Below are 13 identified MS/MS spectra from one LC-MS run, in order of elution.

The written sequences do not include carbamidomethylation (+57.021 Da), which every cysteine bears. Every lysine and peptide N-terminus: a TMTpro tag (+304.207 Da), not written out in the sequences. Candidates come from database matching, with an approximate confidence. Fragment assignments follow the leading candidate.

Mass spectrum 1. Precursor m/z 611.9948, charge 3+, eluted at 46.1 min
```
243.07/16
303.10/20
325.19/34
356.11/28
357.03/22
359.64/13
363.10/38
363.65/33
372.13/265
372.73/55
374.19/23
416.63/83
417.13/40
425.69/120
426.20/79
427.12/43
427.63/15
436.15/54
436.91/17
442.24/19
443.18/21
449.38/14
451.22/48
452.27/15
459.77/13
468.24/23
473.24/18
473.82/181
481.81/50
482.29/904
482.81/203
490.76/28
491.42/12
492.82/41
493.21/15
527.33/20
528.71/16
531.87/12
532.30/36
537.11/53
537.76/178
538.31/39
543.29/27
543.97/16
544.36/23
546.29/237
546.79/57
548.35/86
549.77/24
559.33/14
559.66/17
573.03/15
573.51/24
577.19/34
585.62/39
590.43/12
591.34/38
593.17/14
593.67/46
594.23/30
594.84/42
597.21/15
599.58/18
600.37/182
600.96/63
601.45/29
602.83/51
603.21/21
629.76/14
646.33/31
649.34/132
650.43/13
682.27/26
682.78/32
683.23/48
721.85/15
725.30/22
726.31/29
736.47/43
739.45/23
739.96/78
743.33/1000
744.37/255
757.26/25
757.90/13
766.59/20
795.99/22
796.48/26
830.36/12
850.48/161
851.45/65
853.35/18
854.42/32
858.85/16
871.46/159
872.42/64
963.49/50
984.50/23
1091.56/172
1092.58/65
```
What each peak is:
303.10	y2 +QR
374.19	y3 +A
532.30	y5 +GT
646.33	y6 +N
743.33	y7 +P
372.13	y7^2
871.46	y8 +Q
984.50	y9 +L
492.82	y9^2
549.77	y10^2 +N
548.35	b3 +GSV
649.34	b4 +T
736.47	b5 +S
850.48	b6 +N
425.69	b6^2
963.49	b7 +L
482.29	b7^2
1091.56	b8 +Q
546.29	b8^2
537.76	b8-H2O^2 or b8-NH3^2
650.43	b4 M+1
744.37	y7 M+1
851.45	b6 M+1
872.42	y8 M+1
1092.58	b8 M+1
Leading candidate: GSVTSNLQPNGTAQR
Chance of being right: 99%
PTMs: only the fixed ones
Precursor error: -2.2 ppm
Cleavages seen: 10 of 14
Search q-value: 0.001
Protein's organism: Streptomyces formicae
Neutral mass: 1832.963 Da

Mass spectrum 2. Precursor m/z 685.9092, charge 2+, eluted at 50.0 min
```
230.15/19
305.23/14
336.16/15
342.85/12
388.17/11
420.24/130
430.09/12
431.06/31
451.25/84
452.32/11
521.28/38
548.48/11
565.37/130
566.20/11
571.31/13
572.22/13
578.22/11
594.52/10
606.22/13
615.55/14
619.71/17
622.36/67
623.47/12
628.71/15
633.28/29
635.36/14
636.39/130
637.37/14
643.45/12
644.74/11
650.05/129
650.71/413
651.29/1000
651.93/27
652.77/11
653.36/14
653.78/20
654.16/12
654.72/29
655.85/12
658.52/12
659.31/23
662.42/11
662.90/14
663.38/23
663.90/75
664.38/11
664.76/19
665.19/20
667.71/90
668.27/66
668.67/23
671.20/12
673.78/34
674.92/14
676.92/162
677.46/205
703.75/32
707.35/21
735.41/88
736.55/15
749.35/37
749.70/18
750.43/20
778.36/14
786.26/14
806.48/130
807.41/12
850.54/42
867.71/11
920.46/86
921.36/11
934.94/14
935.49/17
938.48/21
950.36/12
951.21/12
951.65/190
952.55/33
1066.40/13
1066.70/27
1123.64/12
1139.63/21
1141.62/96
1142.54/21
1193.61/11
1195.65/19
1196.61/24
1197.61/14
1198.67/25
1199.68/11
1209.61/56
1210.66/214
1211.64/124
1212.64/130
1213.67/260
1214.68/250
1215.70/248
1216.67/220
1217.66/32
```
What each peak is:
451.25	y1 +K
565.37	y2 +N
636.39	y3 +A
749.35	y4 +L
850.54	y5 +T
951.65	y6 +T
420.24	b1 +D
521.28	b2 +T
622.36	b3 +T
735.41	b4 +L
806.48	b5 +A
920.46	b6 +N
707.35	a4
676.92	prec-H2O^2
452.32	y1 M+1
566.20	y2 M+1
623.47	b3 M+1
637.37	y3 M+1
736.55	b4 M+1
807.41	b5 M+1
921.36	b6 M+1
952.55	y6 M+1
Leading candidate: DTTLANK
Chance of being right: 99%
PTMs: only the fixed ones
Precursor error: -1.7 ppm
Cleavages seen: 6 of 6
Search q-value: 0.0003
Protein's organism: Streptomyces formicae
Neutral mass: 1369.804 Da

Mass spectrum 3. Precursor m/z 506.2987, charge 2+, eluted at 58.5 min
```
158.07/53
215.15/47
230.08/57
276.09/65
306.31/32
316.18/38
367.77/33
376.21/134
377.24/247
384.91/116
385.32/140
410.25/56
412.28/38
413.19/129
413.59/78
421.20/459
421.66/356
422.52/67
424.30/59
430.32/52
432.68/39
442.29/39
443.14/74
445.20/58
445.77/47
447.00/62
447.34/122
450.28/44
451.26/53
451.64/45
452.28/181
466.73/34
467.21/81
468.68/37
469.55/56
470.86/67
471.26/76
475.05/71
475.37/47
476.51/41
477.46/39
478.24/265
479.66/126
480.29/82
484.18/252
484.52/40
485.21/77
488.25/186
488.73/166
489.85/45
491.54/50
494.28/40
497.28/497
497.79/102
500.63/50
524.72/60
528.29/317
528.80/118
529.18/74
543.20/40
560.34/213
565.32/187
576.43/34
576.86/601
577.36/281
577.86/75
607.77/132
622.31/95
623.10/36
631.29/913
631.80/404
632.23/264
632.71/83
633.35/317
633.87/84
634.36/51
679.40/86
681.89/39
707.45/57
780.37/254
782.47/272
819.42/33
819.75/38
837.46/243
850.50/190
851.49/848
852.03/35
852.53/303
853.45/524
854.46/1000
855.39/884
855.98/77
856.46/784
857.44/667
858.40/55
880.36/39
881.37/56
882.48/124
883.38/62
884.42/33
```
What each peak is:
447.34	y5
560.34	y6 +L
452.28	b1 +F
565.32	b2 +L
622.31	b3 +G
679.40	b4 +G
780.37	b5 +T
837.46	b6 +G
158.07	y1-NH3
316.18	y3-NH3
819.42	b6-H2O
424.30	a1
497.28	prec-H2O^2
Leading candidate: FLGGTGR
Chance of being right: 90%
PTMs: only the fixed ones
Precursor error: -0.5 ppm
Cleavages seen: 6 of 6
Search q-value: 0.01
Neutral mass: 1010.583 Da

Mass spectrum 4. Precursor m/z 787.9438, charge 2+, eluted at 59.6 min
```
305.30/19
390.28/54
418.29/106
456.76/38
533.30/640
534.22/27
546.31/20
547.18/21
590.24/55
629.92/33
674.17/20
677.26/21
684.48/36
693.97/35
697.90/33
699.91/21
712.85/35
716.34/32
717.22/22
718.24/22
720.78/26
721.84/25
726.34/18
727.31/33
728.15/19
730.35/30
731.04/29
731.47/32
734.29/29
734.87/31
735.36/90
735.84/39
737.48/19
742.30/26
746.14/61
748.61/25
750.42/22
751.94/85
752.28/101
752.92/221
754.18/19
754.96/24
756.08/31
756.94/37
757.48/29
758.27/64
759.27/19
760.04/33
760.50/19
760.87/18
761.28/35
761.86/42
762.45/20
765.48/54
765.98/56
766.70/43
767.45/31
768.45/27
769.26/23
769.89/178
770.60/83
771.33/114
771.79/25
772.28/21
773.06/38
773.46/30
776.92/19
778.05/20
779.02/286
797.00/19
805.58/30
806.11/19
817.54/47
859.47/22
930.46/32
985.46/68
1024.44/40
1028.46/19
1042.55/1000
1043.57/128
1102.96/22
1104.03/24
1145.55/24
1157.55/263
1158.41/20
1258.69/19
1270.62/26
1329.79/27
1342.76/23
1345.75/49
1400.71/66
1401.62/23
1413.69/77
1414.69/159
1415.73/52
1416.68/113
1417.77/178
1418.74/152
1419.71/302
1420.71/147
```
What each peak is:
716.34	y7
985.46	y10 +PAT
1042.55	y11 +G
1157.55	y12 +D
418.29	b1 +L
533.30	b2 +D
590.24	b3 +G
859.47	b6 +PAT
930.46	b7 +A
1145.55	b9 +SQ
1258.69	b10 +L
1329.79	b11 +A
1400.71	b12 +A
1024.44	y11-H2O
390.28	a1
730.35	a5
779.02	prec-H2O^2
534.22	b2 M+1
1043.57	y11 M+1
1158.41	y12 M+1
1401.62	b12 M+1
Leading candidate: LDGPATASQLAAR
Chance of being right: 99%
PTMs: only the fixed ones
Precursor error: -1.2 ppm
Cleavages seen: 9 of 12
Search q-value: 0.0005
Protein's organism: Streptomyces formicae
Neutral mass: 1573.873 Da

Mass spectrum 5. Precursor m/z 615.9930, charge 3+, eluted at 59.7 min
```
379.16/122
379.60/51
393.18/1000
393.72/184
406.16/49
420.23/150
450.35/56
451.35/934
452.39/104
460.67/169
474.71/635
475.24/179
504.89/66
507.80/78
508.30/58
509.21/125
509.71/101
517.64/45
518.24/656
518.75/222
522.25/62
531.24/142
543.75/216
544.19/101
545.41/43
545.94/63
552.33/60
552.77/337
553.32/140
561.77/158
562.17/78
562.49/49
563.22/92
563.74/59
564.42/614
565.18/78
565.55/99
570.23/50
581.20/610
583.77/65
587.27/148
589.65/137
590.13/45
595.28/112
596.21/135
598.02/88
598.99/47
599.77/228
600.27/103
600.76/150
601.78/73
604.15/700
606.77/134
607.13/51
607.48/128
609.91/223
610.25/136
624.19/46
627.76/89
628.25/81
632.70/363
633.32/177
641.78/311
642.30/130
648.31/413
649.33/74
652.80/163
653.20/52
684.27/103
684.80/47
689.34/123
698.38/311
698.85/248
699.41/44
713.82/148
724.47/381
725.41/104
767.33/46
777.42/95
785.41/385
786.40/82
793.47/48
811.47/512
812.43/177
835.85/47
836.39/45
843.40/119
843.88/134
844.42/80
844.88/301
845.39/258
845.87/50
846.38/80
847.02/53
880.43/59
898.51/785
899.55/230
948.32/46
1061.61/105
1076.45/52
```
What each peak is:
451.35	y1 +K
564.42	y2 +L
724.47	y3 +C
811.47	y4 +S
898.51	y5 +S
1061.61	y6 +Y
531.24	y6^2
599.77	y7^2 +H
713.82	y9^2 +LD
420.23	b1 +D
648.31	b3 +LD
785.41	b4 +H
393.18	b4^2
474.71	b5^2 +Y
518.24	b6^2 +S
561.77	b7^2 +S
641.78	b8^2 +C
698.38	b9^2 +L
793.47	y4-H2O
552.77	b7-H2O^2
689.34	b9-H2O^2
610.25	prec-H2O^3
452.39	y1 M+1
649.33	b3 M+1
725.41	y3 M+1
786.40	b4 M+1
812.43	y4 M+1
899.55	y5 M+1
Leading candidate: DLDHYSSCLK
Chance of being right: 99%
PTMs: only the fixed ones
Precursor error: -0.9 ppm
Cleavages seen: 8 of 9
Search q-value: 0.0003
Protein's organism: Streptomyces formicae
Neutral mass: 1844.957 Da

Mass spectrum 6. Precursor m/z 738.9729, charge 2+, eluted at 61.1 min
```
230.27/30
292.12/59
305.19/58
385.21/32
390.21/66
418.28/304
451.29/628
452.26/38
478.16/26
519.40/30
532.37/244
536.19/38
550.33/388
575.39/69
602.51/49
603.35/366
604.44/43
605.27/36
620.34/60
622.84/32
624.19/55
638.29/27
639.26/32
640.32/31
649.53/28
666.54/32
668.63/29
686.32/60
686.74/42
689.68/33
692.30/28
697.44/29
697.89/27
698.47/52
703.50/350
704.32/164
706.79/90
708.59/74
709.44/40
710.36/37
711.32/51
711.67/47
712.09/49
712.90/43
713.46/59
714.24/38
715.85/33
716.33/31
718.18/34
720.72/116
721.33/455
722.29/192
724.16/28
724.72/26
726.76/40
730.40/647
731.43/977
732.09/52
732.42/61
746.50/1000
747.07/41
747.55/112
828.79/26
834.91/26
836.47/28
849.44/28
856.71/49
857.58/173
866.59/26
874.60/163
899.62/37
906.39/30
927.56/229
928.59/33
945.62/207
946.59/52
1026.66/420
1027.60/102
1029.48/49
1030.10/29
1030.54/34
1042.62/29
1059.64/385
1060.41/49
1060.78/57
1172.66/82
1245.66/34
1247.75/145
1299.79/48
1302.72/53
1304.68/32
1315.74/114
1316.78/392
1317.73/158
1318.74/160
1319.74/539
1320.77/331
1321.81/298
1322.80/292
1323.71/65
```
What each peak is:
451.29	y1 +K
550.33	y2 +V
649.53	y3 +V
746.50	y4 +P
874.60	y5 +Q
945.62	y6 +A
1059.64	y7 +N
418.28	b1 +L
532.37	b2 +N
603.35	b3 +A
731.43	b4 +Q
927.56	b6 +PV
1026.66	b7 +V
857.58	y5-NH3
1042.62	y7-NH3
713.46	b4-H2O
390.21	a1
575.39	a3
730.40	prec-H2O^2
452.26	y1 M+1
604.44	b3 M+1
946.59	y6 M+1
1027.60	b7 M+1
Leading candidate: LNAQPVVK
Chance of being right: 99%
PTMs: only the fixed ones
Precursor error: -0.6 ppm
Cleavages seen: 7 of 7
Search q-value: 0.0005
Protein's organism: Streptomyces formicae
Neutral mass: 1475.931 Da

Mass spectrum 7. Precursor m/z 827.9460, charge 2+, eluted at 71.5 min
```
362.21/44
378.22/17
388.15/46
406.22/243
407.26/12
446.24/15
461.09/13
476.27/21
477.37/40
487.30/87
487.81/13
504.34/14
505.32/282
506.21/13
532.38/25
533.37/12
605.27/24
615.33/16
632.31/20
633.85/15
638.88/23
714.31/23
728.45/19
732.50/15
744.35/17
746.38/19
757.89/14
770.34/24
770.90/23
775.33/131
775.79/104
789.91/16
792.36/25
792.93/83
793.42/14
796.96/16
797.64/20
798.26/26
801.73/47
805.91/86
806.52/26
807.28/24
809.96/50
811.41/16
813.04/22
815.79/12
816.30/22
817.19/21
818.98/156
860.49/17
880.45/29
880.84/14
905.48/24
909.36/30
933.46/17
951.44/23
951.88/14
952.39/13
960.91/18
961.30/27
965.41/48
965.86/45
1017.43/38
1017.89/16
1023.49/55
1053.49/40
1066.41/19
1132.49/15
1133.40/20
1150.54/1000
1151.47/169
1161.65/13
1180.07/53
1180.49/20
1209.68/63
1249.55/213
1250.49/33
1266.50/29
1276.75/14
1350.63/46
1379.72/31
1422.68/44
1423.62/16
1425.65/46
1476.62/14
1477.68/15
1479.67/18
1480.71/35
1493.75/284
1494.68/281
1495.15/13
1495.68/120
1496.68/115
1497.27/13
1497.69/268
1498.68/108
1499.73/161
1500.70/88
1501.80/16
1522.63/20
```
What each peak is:
909.36	y8
1053.49	y10 +GS
1150.54	y11 +P
1249.55	y12 +V
406.22	b1 +T
505.32	b2 +V
1023.49	b8
1209.68	b9 +W
1266.50	b10 +G
1379.72	b11 +L
1480.71	b12 +T
487.30	b2-H2O
477.37	a2
818.98	prec-H2O^2
407.26	b1 M+1
506.21	b2 M+1
1151.47	y11 M+1
1250.49	y12 M+1
Leading candidate: TVPGSGGYWGLTR
Chance of being right: 99%
PTMs: only the fixed ones
Precursor error: -1.5 ppm
Cleavages seen: 9 of 12
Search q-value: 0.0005
Protein's organism: Streptomyces formicae
Neutral mass: 1653.877 Da

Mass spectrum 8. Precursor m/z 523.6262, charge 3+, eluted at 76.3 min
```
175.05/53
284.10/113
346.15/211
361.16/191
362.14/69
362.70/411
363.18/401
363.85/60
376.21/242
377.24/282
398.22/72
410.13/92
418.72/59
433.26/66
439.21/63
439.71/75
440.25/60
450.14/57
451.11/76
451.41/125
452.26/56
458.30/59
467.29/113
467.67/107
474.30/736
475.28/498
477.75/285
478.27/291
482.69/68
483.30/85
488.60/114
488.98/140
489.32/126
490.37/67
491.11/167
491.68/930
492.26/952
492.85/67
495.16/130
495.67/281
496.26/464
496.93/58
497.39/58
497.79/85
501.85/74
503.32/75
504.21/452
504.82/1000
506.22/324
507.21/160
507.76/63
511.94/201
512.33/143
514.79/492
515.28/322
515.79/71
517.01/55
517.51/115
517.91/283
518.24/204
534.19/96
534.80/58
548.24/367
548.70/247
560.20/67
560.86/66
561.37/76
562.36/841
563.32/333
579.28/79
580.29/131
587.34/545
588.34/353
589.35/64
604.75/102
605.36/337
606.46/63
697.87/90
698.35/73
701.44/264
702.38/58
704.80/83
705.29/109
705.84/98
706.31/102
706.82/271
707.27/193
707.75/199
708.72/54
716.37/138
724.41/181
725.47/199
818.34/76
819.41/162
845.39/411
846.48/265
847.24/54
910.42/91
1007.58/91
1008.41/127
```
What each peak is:
175.05	y1 +R
361.16	y2 +W
474.30	y3 +L
587.34	y4 +I
724.41	y5 +H
362.70	y5^2
910.42	y7 +GE
1007.58	y8 +P
504.21	y8^2
562.36	b2 +WA
716.37	b4 +PG
845.39	b5 +E
491.68	b6^2 +H
548.24	b7^2 +I
697.87	b9^2 +LW
517.91	prec-H2O^3
563.32	b2 M+1
846.48	b5 M+1
Leading candidate: WAPGEHILWR
Chance of being right: 99%
PTMs: only the fixed ones
Precursor error: -1.1 ppm
Cleavages seen: 8 of 9
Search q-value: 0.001
Protein's organism: Streptomyces formicae
Neutral mass: 1567.857 Da

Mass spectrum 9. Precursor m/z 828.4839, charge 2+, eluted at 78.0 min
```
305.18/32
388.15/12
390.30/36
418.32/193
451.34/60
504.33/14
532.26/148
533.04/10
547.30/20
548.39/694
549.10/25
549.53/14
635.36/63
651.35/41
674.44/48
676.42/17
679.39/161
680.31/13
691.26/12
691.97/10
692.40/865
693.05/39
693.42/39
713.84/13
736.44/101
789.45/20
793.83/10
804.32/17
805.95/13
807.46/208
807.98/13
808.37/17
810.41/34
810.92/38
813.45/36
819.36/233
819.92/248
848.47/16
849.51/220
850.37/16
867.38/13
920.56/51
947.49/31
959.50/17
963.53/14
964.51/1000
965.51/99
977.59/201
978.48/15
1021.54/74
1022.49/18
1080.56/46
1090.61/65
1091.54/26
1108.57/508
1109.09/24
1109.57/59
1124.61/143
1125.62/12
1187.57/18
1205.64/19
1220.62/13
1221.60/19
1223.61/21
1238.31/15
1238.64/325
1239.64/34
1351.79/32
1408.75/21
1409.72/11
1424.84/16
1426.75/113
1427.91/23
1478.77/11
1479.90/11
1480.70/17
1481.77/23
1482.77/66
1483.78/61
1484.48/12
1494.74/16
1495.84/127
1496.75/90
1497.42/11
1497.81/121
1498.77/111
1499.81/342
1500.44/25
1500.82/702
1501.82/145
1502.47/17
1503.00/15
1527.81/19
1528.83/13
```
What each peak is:
451.34	y1 +K
548.39	y2 +P
635.36	y3 +S
692.40	y4 +G
807.46	y5 +D
920.56	y6 +L
977.59	y7 +G
1124.61	y8 +F
1238.64	y9 +N
418.32	b1 +L
532.26	b2 +N
679.39	b3 +F
736.44	b4 +G
849.51	b5 +L
964.51	b6 +D
1021.54	b7 +G
1108.57	b8 +S
674.44	y4-H2O
947.49	b6-NH3
1090.61	b8-H2O
390.30	a1
651.35	a3
1080.56	a8
819.36	prec-H2O^2
680.31	b3 M+1
850.37	b5 M+1
965.51	b6 M+1
978.48	y7 M+1
1022.49	b7 M+1
1125.62	y8 M+1
1239.64	y9 M+1
Leading candidate: LNFGLDGSPK
Chance of being right: 99%
PTMs: only the fixed ones
Precursor error: -0.4 ppm
Cleavages seen: 9 of 9
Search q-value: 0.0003
Protein's organism: Streptomyces formicae
Neutral mass: 1654.953 Da

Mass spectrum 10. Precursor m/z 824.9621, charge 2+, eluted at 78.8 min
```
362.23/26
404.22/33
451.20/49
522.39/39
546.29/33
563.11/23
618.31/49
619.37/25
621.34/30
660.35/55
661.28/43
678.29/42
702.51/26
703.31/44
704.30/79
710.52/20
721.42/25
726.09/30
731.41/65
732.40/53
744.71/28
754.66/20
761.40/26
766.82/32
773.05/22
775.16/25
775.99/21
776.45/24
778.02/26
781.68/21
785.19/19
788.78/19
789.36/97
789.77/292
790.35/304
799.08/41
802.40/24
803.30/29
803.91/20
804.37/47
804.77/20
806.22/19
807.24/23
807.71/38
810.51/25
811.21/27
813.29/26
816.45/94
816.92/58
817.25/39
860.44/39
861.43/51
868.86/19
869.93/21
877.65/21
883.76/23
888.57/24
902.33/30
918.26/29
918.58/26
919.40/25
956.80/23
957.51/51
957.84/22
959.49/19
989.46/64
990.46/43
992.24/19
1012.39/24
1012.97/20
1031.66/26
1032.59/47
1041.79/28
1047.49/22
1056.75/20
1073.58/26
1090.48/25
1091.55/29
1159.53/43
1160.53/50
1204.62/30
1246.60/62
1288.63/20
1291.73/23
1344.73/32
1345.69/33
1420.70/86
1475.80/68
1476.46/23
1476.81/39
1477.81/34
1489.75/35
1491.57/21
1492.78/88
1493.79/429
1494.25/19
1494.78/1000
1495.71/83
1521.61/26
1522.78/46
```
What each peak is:
660.35	y6
789.36	y7 +E
1159.53	y10 +QIE
362.23	b1 +G
618.31	b3 +QQ
731.41	b4 +I
860.44	b5 +E
989.46	b6 +E
1090.48	b7 +T
1073.58	b7-NH3
1344.73	b10-NH3
703.31	a4
619.37	b3 M+1
990.46	b6 M+1
1345.69	b10-NH3 M+1
Leading candidate: GQQIEETLSALR
Chance of being right: 90%
PTMs: only the fixed ones
Precursor error: -1.2 ppm
Cleavages seen: 7 of 11
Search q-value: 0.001
Protein's organism: Streptomyces formicae
Neutral mass: 1647.910 Da

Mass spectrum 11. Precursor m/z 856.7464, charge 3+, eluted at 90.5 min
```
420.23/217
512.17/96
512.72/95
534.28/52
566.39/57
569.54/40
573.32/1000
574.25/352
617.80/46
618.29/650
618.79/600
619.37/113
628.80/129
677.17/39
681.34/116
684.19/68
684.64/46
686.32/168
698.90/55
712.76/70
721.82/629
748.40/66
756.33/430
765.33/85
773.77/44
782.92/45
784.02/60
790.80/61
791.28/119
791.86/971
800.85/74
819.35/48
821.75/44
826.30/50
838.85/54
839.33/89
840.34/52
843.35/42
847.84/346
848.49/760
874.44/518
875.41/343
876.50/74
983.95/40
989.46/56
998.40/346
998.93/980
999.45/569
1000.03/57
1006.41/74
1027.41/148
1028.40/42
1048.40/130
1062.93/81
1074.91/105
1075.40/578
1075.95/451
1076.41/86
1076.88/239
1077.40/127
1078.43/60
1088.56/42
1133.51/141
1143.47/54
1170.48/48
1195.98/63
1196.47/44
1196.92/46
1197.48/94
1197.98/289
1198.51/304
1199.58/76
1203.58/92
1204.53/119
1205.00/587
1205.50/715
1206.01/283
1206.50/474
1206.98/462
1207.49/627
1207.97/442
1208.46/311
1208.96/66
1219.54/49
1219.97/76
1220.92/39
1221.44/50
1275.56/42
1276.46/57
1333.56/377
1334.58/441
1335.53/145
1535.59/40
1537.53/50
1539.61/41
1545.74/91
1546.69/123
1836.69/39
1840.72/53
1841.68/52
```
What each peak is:
573.32	y5
874.44	y7 +WD
989.46	y8 +D
1088.56	y9 +V
1333.56	y12 +MGG
1545.74	y14 +PD
1075.40	y18^2
420.23	b1 +D
534.28	b2 +N
681.34	b3 +F
512.17	b5^2 +WR
618.29	b7^2 +PD
847.84	b12^2
998.93	b14^2 +WD
1027.41	b15^2 +G
1133.51	b17^2 +VL
1197.98	b18^2 +E
1006.41	b5-NH3
574.25	y5 M+1
875.41	y7 M+1
Leading candidate: DNFWRPDMGGVDWDGVLER
Chance of being right: 99%
PTMs: only the fixed ones
Precursor error: -0.6 ppm
Cleavages seen: 12 of 18
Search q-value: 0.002
Protein's organism: Streptomyces formicae
Neutral mass: 2567.217 Da

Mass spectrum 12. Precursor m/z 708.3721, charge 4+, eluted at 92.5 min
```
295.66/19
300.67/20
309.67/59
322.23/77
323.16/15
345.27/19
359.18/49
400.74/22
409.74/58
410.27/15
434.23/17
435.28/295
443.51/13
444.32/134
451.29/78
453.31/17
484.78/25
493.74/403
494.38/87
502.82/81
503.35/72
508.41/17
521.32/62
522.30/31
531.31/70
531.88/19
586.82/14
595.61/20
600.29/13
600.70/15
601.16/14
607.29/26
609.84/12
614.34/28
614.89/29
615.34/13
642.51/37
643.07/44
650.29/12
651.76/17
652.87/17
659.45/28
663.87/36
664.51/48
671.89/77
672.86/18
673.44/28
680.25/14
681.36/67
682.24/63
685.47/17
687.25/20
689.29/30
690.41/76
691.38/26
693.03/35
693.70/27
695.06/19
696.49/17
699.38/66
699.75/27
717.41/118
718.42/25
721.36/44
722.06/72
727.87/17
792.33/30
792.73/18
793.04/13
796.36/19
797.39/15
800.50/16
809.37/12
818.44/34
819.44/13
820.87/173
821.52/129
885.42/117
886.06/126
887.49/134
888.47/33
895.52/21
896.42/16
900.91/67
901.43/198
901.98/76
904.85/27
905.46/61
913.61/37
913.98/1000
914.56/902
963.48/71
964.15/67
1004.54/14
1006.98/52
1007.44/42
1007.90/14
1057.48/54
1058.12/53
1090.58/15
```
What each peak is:
663.87	y12^2
820.87	y15^2 +GEQ
885.42	y16^2 +E
913.98	y17^2 +G
963.48	y18^2 +V
1006.98	y19^2 +S
1057.48	y20^2 +T
717.41	b4
818.44	b5 +T
905.46	b6 +S
502.82	b7^2 +V
887.49	b6-H2O
718.42	b4 M+1
819.44	b5 M+1
888.47	b6-H2O M+1
Leading candidate: ESPVTSVGEGEQLATMASLLHVDR
Chance of being right: 99%
PTMs: only the fixed ones
Precursor error: +3.2 ppm
Cleavages seen: 7 of 23
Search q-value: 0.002
Protein's organism: Streptomyces formicae
Neutral mass: 2829.459 Da

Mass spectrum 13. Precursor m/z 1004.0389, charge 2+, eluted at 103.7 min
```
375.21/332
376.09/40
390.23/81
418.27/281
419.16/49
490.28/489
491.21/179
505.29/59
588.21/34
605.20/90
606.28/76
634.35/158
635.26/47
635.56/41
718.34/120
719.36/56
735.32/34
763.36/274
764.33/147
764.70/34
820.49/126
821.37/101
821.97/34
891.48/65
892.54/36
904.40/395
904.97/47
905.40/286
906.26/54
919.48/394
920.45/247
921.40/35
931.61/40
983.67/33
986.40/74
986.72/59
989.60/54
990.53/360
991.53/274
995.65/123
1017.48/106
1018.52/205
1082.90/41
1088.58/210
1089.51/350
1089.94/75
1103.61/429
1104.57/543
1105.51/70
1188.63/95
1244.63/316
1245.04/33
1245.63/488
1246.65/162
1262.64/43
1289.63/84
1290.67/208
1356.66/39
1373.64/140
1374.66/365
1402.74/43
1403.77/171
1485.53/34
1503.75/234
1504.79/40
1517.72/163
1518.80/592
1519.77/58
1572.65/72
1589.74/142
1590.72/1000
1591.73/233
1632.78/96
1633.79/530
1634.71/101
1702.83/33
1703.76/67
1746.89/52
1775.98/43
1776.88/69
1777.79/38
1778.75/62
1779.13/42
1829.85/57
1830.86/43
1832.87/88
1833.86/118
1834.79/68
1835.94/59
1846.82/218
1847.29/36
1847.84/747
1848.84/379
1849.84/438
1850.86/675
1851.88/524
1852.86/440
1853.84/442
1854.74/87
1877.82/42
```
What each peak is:
375.21	y3 +LSR
490.28	y4 +D
605.20	y5 +D
718.34	y6 +L
904.40	y7 +W
1017.48	y8 +I
1088.58	y9 +A
1244.63	y11 +GV
1373.64	y12 +E
1589.74	y14 +SE
418.27	b1 +L
505.29	b2 +S
634.35	b3 +E
763.36	b4 +E
820.49	b5 +G
919.48	b6 +V
990.53	b7 +A
1103.61	b8 +I
1289.63	b9 +W
1402.74	b10 +L
1517.72	b11 +D
1632.78	b12 +D
1832.87	b14 +LS
588.21	y5-NH3
1356.66	y12-NH3
1572.65	y14-NH3
390.23	a1
735.32	a4
891.48	a6
376.09	y3 M+1
419.16	b1 M+1
491.21	y4 M+1
635.26	b3 M+1
719.36	y6 M+1
764.33	b4 M+1
920.45	b6 M+1
991.53	b7 M+1
1833.86	b14 M+1
Leading candidate: LSEEGVAIWLDDLSR
Chance of being right: 99%
PTMs: only the fixed ones
Precursor error: -0.6 ppm
Cleavages seen: 13 of 14
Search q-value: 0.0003
Protein's organism: Streptomyces formicae
Neutral mass: 2006.063 Da

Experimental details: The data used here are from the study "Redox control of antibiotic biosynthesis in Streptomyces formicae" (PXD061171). Biological source: Streptomyces formicae. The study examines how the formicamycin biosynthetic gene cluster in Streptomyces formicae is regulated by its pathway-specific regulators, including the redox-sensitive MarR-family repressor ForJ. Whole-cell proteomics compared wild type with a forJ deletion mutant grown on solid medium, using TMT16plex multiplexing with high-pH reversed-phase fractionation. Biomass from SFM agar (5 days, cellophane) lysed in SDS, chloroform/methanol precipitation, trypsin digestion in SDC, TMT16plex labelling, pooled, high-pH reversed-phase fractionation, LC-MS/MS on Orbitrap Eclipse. Proteins were proteolysed with trypsin. Acquired on Orbitrap Eclipse with CID. Expect fragment mass errors of up to 0.5 m/z.